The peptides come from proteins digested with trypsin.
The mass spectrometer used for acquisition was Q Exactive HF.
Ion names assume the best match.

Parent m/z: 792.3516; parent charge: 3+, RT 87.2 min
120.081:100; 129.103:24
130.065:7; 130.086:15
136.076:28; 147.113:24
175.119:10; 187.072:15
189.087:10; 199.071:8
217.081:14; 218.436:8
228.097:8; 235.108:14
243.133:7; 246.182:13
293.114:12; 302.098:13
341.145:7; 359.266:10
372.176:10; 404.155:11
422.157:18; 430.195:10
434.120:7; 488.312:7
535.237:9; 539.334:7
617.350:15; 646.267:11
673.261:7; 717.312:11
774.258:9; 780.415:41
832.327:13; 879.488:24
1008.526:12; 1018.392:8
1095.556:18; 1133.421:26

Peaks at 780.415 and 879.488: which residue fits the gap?
The difference is 99.073, which corresponds to valine (V), residue mass 99.068.

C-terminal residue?
The residue is lysine (K).

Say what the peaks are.
- y1 +K, 147.113
- y2 +V, 246.182
- y3 +L, 359.266
- y4 +E, 488.312
- y5 +E, 617.350
- y6 +Y, 780.415
- y7 +V, 879.488
- y8 +E, 1008.526
- y9 +S, 1095.556
- b4, 430.195
- b6 +SE, 646.267
- b7 +A, 717.312
- b8 +D, 832.327
- b10 +GE, 1018.392
- b11 +D, 1133.421
- y1-H2O, 129.103
- y1-NH3, 130.086
- internal GE, 187.072
- internal ES-CO, 189.087
- internal ES-H2O, 199.071
- internal ES, 217.081
- internal FS, 235.108
- internal EL, 243.133
- internal YE, 293.114
- internal DGE, 302.098
- internal EEL, 372.176
- internal YEE, 422.157
- internal YEEL, 535.237
- immonium F, 120.081
- immonium Y, 136.076

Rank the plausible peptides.
KDGESEADGEDFSEVYEELVK
Chance of being right: 99%
Alternatives: -

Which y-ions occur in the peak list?
y1, y2, y3, y4, y5, y6, y7, y8 and y9.

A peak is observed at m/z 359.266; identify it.
The peak at m/z 359.266 is y3: the last 3 residues (LVK), charge 1+.

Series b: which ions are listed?
b4, b6, b7, b8, b10 and b11.